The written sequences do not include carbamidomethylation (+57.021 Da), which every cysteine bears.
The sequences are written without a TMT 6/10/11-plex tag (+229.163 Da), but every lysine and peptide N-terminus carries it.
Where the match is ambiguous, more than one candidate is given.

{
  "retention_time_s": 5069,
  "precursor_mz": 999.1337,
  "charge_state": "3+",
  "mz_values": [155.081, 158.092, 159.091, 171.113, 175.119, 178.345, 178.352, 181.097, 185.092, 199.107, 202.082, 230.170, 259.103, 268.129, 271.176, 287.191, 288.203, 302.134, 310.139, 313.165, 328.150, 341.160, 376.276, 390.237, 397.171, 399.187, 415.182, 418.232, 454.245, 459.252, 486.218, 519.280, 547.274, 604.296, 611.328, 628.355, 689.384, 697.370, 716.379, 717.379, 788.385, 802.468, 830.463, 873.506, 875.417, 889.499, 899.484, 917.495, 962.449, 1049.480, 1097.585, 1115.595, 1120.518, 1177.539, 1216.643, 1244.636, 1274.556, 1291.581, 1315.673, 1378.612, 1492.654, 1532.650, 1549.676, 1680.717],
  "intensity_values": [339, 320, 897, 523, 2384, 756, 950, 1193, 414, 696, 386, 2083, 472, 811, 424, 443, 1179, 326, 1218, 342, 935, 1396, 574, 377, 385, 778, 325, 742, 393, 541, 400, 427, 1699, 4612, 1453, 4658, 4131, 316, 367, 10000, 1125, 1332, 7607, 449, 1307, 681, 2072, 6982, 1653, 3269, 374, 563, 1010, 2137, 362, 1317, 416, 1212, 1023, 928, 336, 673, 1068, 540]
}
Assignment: GMEGLISPTEAMGNSNGASSSCPGWLR
Confidence: 0.99
Modified residues: only the fixed ones
Elemental formula: C121[13C]4H200N35[15N]O43S3
Calculated mass: 2994.3837 Da
Intensity explained: 93%
Bonds covered: 23 of 26
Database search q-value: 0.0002
Taxon: Homo sapiens
Precursor neutral mass: 2994.379 Da
Stretches of unproven order: P8-T9, P23-W25
Explained peaks: int. PG 155.081 | y1-NH3 158.092 | imm(W) 159.091 | int. GL 171.113 | y1 175.119 | int. PT-H2O 181.097 | int. SP 185.092 | int. PT 199.107 | int. NS 202.082 | whole tag 230.170 | int. GNS 259.103 | y2-NH3 271.176 | b1 287.191 | y2 288.203 | int. TEA 302.134 | int. PTE-H2O 310.139 | int. PTE 328.150 | int. PGW 341.160 | a2 390.237 | int. PTEA 399.187 | int. SPTE 415.182 | b2 418.232 | int. PGWL 454.245 | a3 519.280 | b3 547.274 | b4 604.296 | y5-NH3 611.328 | y5 628.355 | a5 689.384 | b5 717.379 | y6 788.385 | a6 802.468 | b6 830.463 | y7 875.417 | a7 889.499 | b7-H2O 899.484 | b7 917.495 | y8 962.449 | y9 1049.480 | b9-H2O 1097.585 | b9 1115.595 | y10 1120.518 | y11 1177.539 | a10 1216.643 | b10 1244.636 | y12-NH3 1274.556 | y12 1291.581 | b11 1315.673 | y13 1378.612 | y14 1492.654 | y15-NH3 1532.650 | y15 1549.676 | y16 1680.717

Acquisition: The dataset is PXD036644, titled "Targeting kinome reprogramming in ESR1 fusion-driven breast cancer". Organisms in this study: Homo sapiens and Mus musculus. The study profiles proteome, phosphoproteome and enriched kinome of estrogen receptor-positive breast cancer patient-derived xenograft tumors, including ESR1 fusion-driven models, to find kinase reprogramming that could be targeted. Tumors were compared in multiplexed TMT experiments with deep fractionation and by targeted kinobead assays. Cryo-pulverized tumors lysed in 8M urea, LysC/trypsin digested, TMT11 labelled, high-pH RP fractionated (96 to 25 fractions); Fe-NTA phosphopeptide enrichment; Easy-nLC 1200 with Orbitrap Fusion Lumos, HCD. Experimental condition: material: patient-derived xenograft tumor; clinical group: ER-positive breast cancer; fraction: 05. Protease used: trypsin. Ions fragmented via HCD.